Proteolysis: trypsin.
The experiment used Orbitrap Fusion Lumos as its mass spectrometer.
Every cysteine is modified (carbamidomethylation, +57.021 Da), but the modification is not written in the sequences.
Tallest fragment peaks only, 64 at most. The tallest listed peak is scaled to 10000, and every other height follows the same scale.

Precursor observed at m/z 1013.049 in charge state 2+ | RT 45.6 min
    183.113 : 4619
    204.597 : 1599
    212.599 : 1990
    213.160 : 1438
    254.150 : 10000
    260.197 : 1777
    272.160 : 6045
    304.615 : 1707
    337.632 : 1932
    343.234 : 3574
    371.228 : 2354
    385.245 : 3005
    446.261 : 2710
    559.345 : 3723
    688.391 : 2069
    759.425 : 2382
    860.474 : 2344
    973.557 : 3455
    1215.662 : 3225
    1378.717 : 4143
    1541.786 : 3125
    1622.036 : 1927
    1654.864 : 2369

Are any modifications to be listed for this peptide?
No reportable modification.

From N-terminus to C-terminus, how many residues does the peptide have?
Peptide length = 18 residues.

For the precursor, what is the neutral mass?
By the relation M = (m/z − 1.00728) × 2, M is 2024.083 Da.

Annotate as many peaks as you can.
260.197 -> y(2) +IK, 446.261 -> y(4) +GE, 559.345 -> y(5) +L, 688.391 -> y(6) +E, 759.425 -> y(7) +A, 860.474 -> y(8) +T, 973.557 -> y(9) +L, 1215.662 -> y(11) +NQ, 1378.717 -> y(12) +Y, 1541.786 -> y(13) +Y, 1654.864 -> y(14) +L, 272.160 -> b(3) +VTA, 371.228 -> b(4) +V, 183.113 -> b(2)-H2O, 254.150 -> b(3)-H2O, 343.234 -> a(4), 213.160 -> int. VL, 385.245 -> int. TAVL

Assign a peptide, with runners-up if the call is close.
VTAVLYYNQLTAELGEIK
ID confidence: 99%
Next best: none in contention

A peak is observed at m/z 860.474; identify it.
The m/z 860.474 peak is y(8), meaning the last 8 residues (TAELGEIK), charge 1+.

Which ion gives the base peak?
The ion b(3)-H2O gives the peak at m/z 254.150; it corresponds to the first 3 residues (VTA), charge 1+ after loss of water.